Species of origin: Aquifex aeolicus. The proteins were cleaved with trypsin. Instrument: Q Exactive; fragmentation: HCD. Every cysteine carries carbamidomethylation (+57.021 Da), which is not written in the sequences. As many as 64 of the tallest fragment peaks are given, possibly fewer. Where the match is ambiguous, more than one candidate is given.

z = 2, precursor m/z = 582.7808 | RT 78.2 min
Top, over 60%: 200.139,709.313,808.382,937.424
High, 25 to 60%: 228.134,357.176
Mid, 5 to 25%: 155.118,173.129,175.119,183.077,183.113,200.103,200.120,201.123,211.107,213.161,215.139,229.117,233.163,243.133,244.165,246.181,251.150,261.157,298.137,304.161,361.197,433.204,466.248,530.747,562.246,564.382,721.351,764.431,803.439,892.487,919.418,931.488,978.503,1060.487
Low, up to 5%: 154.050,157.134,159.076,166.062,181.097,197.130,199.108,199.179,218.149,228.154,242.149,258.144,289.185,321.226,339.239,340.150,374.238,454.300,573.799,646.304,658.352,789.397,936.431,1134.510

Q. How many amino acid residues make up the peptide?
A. 9 residues long.

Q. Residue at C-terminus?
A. That is arginine (R).

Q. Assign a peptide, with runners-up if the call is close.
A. NLEVFEEER
ID confidence: confident, 99%

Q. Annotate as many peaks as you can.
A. 175.119 is y1 | 304.161 is y2 | 433.204 is y3 | 562.246 is y4 | 709.313 is y5 | 808.382 is y6 | 937.424 is y7 | 228.134 is b2 | 357.176 is b3 | 919.418 is y7-H2O | 211.107 is b2-NH3 | 340.150 is b3-NH3 | 200.139 is a2 | 201.123 is EV-CO internal | 215.139 is LE-CO internal | 229.117 is EV internal | 243.133 is LE internal

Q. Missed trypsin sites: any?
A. No missed cleavages.

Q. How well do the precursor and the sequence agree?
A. From the calculated m/z, 582.7802, an error of +1.0 ppm follows.

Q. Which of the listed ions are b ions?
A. b2 and b3.